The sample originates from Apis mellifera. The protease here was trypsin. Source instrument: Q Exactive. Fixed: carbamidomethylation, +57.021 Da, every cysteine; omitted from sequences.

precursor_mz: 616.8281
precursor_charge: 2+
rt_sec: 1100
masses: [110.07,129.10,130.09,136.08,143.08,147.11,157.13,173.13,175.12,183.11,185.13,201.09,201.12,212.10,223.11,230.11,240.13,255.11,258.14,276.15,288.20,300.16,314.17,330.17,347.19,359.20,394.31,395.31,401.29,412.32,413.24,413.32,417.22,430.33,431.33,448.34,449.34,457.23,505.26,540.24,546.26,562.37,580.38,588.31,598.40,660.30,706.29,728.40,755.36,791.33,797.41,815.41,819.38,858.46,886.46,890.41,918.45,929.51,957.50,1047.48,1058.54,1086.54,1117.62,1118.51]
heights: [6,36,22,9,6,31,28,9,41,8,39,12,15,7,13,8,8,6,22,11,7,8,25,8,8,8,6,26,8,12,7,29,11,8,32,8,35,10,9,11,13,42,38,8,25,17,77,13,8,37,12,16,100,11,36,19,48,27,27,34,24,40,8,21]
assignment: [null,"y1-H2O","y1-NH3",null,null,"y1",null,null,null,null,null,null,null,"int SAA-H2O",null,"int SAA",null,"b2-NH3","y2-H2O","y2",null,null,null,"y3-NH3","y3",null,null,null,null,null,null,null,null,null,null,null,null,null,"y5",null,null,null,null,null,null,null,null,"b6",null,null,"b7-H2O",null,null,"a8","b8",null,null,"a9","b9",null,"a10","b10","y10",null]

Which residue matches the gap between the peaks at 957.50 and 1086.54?
A gap of 129.04 fits glutamate (E), residue mass 129.04.

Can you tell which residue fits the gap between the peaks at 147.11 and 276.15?
Between the peaks lies a gap of 129.04, matching glutamate (E), for which the residue mass is 129.04.

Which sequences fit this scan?
DRETIISAAEK 99%
Looks chimeric with: LAEVLCEQNR (2+, m/z 616.31): y1 175.12, b2 185.13, b3 314.17, b4 413.24, y3 417.22, y4 546.26, y5 706.29, y6 819.38, y7 918.45, y8 1047.48